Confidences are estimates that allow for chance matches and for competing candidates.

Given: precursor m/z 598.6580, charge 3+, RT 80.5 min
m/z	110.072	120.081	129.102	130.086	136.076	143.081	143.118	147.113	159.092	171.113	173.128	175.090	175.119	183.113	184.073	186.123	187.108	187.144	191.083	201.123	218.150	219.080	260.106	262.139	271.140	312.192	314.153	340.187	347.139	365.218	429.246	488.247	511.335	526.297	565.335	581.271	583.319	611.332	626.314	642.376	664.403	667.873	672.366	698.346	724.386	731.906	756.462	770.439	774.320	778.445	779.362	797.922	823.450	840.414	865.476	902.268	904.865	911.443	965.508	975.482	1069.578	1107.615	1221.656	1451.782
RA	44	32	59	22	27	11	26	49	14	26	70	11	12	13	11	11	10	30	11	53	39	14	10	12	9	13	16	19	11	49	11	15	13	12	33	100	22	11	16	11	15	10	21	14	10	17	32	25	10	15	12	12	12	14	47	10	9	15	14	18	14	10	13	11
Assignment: ISMAGLNK(+114.04)SNVSIFAK (confident)
Mods: a diglycine remnant of ubiquitin on K8
Molecular formula: C78H132N22O24S
Theoretical neutral mass: 1792.9506 Da
Backbone bonds with an ion: 12 of 15
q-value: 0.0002
Source protein: Aspartate aminotransferase (A0A0F7SKG2)
Taxon: Phaffia rhodozyma
Neutral mass: 1792.952 Da
What each peak is:
120.081	imm F
129.102	y1-H2O
130.086	y1-NH3
147.113	y1
173.128	a2
183.113	y3 2+
201.123	b2
218.150	y2
260.106	internal MAG
314.153	b3-H2O
347.139	internal SMAG
365.218	y3
565.335	y5
611.332	y10 2+
664.403	y6
667.873	y11 2+
731.906	y13 2+
778.445	y7
865.476	y8
1107.615	y9
1221.656	y10

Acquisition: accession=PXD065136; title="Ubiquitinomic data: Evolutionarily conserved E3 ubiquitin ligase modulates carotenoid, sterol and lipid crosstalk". Taxon: Phaffia rhodozyma. Sample details: strain: CBS 6938; genotype: wild type; material: cells; time: 12 h culture; extract: K-ε-GG ubiquitin remnant peptide enrichment. The proteins were cleaved with trypsin. Acquired on Q Exactive HF-X with HCD.